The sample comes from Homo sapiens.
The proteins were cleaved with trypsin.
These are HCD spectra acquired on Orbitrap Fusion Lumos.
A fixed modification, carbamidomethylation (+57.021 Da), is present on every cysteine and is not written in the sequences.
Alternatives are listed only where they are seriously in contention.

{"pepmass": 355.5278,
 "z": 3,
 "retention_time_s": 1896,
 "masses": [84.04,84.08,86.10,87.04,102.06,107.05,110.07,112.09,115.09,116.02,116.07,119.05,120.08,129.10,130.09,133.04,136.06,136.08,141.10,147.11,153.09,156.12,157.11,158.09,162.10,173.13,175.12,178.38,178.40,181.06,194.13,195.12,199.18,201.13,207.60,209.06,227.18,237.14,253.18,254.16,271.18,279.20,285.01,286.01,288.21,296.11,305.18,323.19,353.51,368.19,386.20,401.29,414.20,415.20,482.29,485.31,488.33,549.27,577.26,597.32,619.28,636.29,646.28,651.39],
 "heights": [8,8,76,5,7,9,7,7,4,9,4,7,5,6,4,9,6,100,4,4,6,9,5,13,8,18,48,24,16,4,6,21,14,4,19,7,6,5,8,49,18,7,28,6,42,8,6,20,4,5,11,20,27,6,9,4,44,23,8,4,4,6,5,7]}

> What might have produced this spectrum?
RPCYSILR
Match confidence: high
Close rivals: none

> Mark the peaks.
86.10,imm(L/I)
112.09,imm(R-NH3)
133.04,imm(C(cam))
136.08,imm(Y)
157.11,y1-H2O
158.09,y1-NH3
173.13,internal SI-CO
175.12,y1
199.18,internal IL-CO
201.13,internal SI
207.60,b3 2+
227.18,internal IL
237.14,b2-NH3
254.16,b2
271.18,y2-NH3
288.21,y2
386.20,a3
401.29,y3
414.20,b3
488.33,y4
549.27,a4
577.26,b4
646.28,b5-H2O
651.39,y5

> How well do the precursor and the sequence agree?
The error is +1.8 ppm, given a calculated m/z of 355.5272.

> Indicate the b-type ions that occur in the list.
b2, b3 and b4.

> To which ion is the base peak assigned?
The ion at m/z 136.08 is imm(Y), corresponding to the immonium ion of tyrosine.

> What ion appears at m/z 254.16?
Peak at m/z 254.16, assigned b2: the first 2 residues (RP), charge 1+.